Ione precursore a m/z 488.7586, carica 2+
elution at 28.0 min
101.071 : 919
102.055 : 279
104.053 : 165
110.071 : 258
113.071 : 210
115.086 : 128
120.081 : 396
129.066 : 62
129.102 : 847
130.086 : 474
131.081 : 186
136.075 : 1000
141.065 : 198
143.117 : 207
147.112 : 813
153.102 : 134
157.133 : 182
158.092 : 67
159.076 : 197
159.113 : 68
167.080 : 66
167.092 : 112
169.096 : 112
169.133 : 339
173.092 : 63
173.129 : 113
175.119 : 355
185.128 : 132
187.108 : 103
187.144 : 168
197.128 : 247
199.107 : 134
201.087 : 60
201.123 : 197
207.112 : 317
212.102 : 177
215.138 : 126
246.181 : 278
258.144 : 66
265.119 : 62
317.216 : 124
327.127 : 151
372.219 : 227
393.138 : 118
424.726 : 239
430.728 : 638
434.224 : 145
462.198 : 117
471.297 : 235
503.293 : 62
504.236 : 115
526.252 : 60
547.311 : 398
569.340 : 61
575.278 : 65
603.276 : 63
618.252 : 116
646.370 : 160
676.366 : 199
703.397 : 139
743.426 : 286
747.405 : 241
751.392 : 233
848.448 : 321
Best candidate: [+57.0215]-APDNYIVK
Match confidence: 0.75
Runners-up: GTAAEMVAVK (prob. 0.10)
More than one sequence is compatible with the scan.
Precursor neutral mass: 975.503 Da
Peak assignments (best match):
147.112  y1
246.181  y2
751.392  y6
848.448  y7
424.726  y7^2
129.066  b1
618.252  b5
129.102  y1-H2O
130.086  y1-NH3
101.071  a1
327.127  int. PDN
393.138  int. DNY
603.276  int. PDNYI
136.075  immonium Y

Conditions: The sample was prepared from Mus musculus. Biotin-coupled circDmbt1 or control RNA probe bound to avidin magnetic beads, incubated with intestinal crypt protein extract; bound proteins eluted, silver stained and analysed by LC-MS/MS on a Q Exactive. Conditions of this sample: material: intestinal crypt protein extract; treatment: circDmbt1 RNA probe pull-down; extract: biotin RNA probe pull-down eluate. Protease used: trypsin. Setup: Q Exactive, HCD.